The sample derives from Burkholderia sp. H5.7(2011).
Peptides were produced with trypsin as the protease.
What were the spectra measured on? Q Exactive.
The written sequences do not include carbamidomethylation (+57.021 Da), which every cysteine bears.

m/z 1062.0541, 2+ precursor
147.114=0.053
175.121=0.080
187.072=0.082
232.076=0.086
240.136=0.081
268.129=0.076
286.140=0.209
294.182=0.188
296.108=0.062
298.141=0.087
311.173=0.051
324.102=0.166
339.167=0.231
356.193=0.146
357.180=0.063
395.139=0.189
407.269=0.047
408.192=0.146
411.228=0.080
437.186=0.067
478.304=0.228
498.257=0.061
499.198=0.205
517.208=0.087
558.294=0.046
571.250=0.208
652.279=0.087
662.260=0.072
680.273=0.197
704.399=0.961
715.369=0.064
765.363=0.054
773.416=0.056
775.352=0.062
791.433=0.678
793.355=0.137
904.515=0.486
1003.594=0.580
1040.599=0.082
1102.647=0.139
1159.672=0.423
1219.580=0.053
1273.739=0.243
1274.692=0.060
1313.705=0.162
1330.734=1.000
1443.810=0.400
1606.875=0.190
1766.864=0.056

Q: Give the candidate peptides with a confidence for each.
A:
* EGVACYIGNGVVLSPEALFK, 99%

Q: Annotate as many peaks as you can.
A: 1330.734 [y13], 704.399 [y6], 791.433 [y7], 1003.594 [y9], 904.515 [y8], 1159.672 [y11], 1443.810 [y14], 339.167 [b4-18], 478.304 [y4], 286.140 [b3], 499.198 [b5-18], 680.273 [b6], 1606.875 [y15], 395.139 [internal ACY], 294.182 [y2], 324.102 [internal CY], 1313.705 [y13-17], 1102.647 [y10], 793.355 [b7], 517.208 [b5], 298.141 [internal PEA], 652.279 [a6], 232.076 [internal AC], 187.072 [b2], 411.228 [internal PEAL], 268.129 [b3-18], 662.260 [b6-18], 437.186 [internal CYI], 357.180 [b4], 296.108 [internal CY-28], 775.352 [b7-18], 773.416 [y7-18], 765.363 [a7], 147.114 [y1], 1219.580 [b12], 407.269 [y3], 558.294 [internal PEALF]

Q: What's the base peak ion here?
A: The annotation at m/z 1330.734 is y13, which stands for the last 13 residues (GNGVVLSPEALFK), charge 1+.

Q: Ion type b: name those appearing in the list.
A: b2, b3, b4, b5, b6, b7 and b12.